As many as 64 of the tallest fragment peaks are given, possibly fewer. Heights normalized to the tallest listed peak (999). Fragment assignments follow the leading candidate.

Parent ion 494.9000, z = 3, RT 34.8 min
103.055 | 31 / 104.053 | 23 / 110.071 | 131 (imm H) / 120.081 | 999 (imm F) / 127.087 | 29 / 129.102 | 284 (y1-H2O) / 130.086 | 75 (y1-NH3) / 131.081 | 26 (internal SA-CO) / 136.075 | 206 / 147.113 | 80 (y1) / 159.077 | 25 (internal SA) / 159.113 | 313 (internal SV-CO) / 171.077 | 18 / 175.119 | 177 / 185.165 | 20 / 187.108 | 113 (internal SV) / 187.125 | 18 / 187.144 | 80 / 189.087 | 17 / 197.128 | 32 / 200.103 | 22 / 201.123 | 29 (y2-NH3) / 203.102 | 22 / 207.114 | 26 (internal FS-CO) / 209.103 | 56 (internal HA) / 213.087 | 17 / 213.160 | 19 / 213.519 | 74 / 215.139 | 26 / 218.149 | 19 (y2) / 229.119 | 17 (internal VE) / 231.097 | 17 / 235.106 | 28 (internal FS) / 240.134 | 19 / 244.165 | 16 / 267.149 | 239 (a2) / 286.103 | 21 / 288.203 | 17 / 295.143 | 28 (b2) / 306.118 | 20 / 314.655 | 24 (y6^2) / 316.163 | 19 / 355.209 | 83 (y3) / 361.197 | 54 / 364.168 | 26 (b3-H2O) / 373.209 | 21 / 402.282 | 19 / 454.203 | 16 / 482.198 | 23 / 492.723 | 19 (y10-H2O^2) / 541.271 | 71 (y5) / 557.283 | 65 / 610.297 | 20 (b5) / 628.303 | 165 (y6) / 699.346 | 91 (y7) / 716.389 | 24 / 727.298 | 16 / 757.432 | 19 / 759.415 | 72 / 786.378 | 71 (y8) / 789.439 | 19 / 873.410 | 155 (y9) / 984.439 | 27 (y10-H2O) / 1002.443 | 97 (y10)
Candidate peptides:
#1 FFSVESSASGEHAK 99%
PTMs: none
Theoretical neutral mass: 1481.6787 Da
Error: -0.3 ppm
Matched intensity: 72%
Cleavages seen: 10 of 13
Neutral mass: 1481.678 Da
Stretches of unproven order: S3-V4, G10-E11

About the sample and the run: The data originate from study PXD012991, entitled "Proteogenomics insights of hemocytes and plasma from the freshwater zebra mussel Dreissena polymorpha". The sample derives from Dreissena polymorpha. For digestion, trypsin was used. Measurements were performed with Q Exactive as the instrument.